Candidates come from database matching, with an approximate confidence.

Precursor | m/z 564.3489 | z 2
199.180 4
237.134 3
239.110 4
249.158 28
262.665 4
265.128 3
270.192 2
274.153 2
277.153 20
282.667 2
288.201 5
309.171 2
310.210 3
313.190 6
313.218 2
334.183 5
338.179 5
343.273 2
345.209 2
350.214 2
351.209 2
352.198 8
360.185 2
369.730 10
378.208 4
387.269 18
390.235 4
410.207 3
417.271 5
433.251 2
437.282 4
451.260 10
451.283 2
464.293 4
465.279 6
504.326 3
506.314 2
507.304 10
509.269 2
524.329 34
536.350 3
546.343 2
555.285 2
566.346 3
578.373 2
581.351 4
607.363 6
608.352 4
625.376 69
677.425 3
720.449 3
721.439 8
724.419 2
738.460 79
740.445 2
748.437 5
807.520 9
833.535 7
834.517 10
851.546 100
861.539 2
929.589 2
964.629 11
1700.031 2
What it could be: {"YIILTHVIR": "99%"}
Molecular formula: C54H90N14O12 | Precursor error: -2.7 ppm | Explained intensity: 84% | Protein's organism: Mus musculus | Stretches of unproven order: I8-R9
Fragment annotation: 288.201: y2 | 387.269: y3 | 524.329: y4 | 262.665: y4++ | 625.376: y5 | 313.190: y5++ | 738.460: y6 | 369.730: y6++ | 851.546: y7 | 964.629: y8 | 277.153: b2 | 390.235: b3 | 270.192: y2-H2O | 506.314: y4-H2O | 507.304: y4-NH3 | 607.363: y5-H2O | 608.352: y5-NH3 | 720.449: y6-H2O | 721.439: y6-NH3 | 833.535: y7-H2O | 834.517: y7-NH3 | 417.271: y7-H2O++ | 249.158: a2 | 237.134: int HV | 239.110: int TH | 334.183: int LTH-H2O | 338.179: int THV | 350.214: int HVI | 352.198: int LTH | 451.260: int LTHV | 465.279: int ILTH

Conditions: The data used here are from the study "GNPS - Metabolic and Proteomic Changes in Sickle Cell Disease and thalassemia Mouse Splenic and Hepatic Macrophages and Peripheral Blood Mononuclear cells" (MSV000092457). Source organism: Mus musculus. Digestion of the proteins employed trypsin. Recorded on timsTOF Pro 2.